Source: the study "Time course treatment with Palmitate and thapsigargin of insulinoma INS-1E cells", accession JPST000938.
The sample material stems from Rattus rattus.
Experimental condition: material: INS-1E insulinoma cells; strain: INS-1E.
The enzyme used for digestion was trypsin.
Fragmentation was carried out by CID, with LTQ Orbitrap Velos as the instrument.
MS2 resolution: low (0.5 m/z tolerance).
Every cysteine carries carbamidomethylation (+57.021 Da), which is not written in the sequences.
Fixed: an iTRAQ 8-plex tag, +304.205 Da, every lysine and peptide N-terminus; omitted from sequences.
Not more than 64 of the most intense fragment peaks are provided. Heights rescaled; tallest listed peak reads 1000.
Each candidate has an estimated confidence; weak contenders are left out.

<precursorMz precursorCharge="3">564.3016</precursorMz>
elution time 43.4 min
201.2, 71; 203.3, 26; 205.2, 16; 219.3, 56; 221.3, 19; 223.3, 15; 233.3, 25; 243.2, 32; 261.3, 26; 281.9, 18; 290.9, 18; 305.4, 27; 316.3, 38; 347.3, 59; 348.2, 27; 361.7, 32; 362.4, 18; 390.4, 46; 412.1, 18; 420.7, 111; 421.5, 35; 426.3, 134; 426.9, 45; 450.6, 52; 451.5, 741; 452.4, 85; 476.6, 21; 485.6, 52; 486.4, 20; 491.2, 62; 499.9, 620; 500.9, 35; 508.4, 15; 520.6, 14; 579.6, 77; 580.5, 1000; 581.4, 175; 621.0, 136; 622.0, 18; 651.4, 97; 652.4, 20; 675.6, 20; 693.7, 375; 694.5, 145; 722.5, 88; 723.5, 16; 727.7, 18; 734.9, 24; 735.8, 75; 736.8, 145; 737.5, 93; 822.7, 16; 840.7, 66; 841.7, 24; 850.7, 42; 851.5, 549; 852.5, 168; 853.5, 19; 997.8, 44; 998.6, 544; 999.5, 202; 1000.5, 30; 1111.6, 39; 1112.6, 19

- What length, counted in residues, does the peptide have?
  It has 9 residues.

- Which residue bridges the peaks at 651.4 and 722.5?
  Measured gap 71.1 versus residue mass 71.0: a match to alanine (A).

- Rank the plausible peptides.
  {"DACAEFLEK": 0.99}

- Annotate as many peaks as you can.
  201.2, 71 ?; 203.3, 26 ?; 205.2, 16 ?; 219.3, 56 ?; 221.3, 19 ?; 223.3, 15 ?; 233.3, 25 ?; 243.2, 32 ?; 261.3, 26 ?; 281.9, 18 ?; 290.9, 18 ?; 305.4, 27 ?; 316.3, 38 ?; 347.3, 59 y3^2; 348.2, 27 ?; 361.7, 32 b4^2; 362.4, 18 ?; 390.4, 46 ?; 412.1, 18 ?; 420.7, 111 y4^2; 421.5, 35 ?; 426.3, 134 b5^2; 426.9, 45 ?; 450.6, 52 ?; 451.5, 741 y1; 452.4, 85 y1 iso1; 476.6, 21 ?; 485.6, 52 y5^2; 486.4, 20 ?; 491.2, 62 ?; 499.9, 620 b6^2; 500.9, 35 ?; 508.4, 15 ?; 520.6, 14 ?; 579.6, 77 ?; 580.5, 1000 y2; 581.4, 175 y2 iso1; 621.0, 136 b8^2; 622.0, 18 ?; 651.4, 97 b3; 652.4, 20 b3 iso1; 675.6, 20 ?; 693.7, 375 y3; 694.5, 145 y3 iso1; 722.5, 88 b4; 723.5, 16 b4 iso1; 727.7, 18 ?; 734.9, 24 ?; 735.8, 75 ?; 736.8, 145 ?; 737.5, 93 ?; 822.7, 16 ?; 840.7, 66 y4; 841.7, 24 y4 iso1; 850.7, 42 ?; 851.5, 549 b5; 852.5, 168 b5 iso1; 853.5, 19 ?; 997.8, 44 ?; 998.6, 544 b6; 999.5, 202 b6 iso1; 1000.5, 30 ?; 1111.6, 39 b7; 1112.6, 19 b7 iso1